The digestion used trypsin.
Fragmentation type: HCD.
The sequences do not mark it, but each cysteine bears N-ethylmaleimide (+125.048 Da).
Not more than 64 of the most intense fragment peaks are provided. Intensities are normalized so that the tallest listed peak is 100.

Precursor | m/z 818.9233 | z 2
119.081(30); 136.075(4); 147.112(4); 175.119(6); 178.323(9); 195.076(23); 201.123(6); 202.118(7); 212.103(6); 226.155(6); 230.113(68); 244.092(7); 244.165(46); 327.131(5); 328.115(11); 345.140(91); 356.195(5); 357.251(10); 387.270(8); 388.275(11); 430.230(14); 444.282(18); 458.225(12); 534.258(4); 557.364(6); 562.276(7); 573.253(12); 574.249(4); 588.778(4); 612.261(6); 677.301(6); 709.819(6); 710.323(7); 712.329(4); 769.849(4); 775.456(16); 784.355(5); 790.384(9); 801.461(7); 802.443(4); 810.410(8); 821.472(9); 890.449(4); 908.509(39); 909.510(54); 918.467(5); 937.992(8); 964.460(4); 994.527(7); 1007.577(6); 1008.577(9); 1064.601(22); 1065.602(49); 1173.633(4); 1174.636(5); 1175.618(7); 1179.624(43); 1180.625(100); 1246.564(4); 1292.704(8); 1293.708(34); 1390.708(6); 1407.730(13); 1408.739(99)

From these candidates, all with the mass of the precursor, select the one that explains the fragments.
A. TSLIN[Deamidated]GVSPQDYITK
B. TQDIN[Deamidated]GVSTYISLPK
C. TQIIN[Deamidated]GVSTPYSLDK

B fits best.

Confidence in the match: 0.99
Explained peaks:
136.08 → immonium Y
147.11 → y1
201.12 → int. IS
202.12 → a2
212.10 → b2-H2O
226.16 → y2-H2O
230.11 → b2
244.09 → int. QD
244.17 → y2
327.13 → b3-H2O
328.12 → b3-NH3
345.14 → b3
357.25 → y3
430.23 → a4
444.28 → y4
458.23 → b4
557.36 → y5
573.25 → b5
612.26 → b6-H2O
810.41 → precursor-NH3++
821.47 → y7
908.51 → y8
1007.58 → y9
1064.60 → y10
1179.62 → y11
1292.70 → y12
1390.71 → y13-NH3
1407.73 → y13